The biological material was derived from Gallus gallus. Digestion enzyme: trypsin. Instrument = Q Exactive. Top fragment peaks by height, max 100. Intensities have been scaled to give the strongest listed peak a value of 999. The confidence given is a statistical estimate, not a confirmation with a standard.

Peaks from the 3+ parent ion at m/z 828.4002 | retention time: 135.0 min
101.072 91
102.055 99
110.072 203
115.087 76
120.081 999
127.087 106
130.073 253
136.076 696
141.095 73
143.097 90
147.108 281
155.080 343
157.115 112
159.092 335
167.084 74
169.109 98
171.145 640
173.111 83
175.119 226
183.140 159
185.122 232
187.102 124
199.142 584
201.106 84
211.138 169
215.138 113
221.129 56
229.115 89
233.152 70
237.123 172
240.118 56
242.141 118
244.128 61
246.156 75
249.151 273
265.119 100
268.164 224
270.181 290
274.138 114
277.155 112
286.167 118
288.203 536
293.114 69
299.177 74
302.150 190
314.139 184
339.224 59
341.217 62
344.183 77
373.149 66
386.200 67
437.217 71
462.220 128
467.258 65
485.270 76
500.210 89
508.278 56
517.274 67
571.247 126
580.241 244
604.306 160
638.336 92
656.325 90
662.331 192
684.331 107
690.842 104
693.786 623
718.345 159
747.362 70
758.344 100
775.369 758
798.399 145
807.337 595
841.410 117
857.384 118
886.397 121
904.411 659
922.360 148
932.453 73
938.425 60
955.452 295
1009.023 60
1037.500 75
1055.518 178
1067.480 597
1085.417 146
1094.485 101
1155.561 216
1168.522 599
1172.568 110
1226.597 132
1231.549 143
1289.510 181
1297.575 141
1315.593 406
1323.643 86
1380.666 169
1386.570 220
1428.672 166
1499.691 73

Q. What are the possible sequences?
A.
1. VVAAGSPTDWALFTYEGNSNDLR (firm, 99%)

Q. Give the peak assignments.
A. 102.06 is imm. E, 120.08 is imm. F, 136.08 is imm. Y, 159.09 is imm. W, 175.12 is y1, 199.14 is b2, 237.12 is int TY-CO, 265.12 is int TY, 270.18 is b3, 288.20 is y2, 293.11 is int YE, 341.22 is b4, 373.15 is int DWA, 386.20 is y3-NH3, 467.26 is b6-H2O, 485.27 is b6, 517.27 is y4, 571.25 is int PTDWA, 604.31 is y5, 684.33 is int PTDWAL, 718.35 is y6, 758.34 is y7-NH3, 775.37 is y7, 798.40 is b9, 886.40 is y8-H2O, 904.41 is y8, 1037.50 is b11-H2O, 1055.52 is b11, 1067.48 is y9, 1168.52 is y10, 1297.58 is y11-H2O, 1315.59 is y11, 1428.67 is y12, 1499.69 is y13

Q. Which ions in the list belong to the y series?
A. y1, y2, y4, y5, y6, y7, y8, y9, y10, y11, y12 and y13.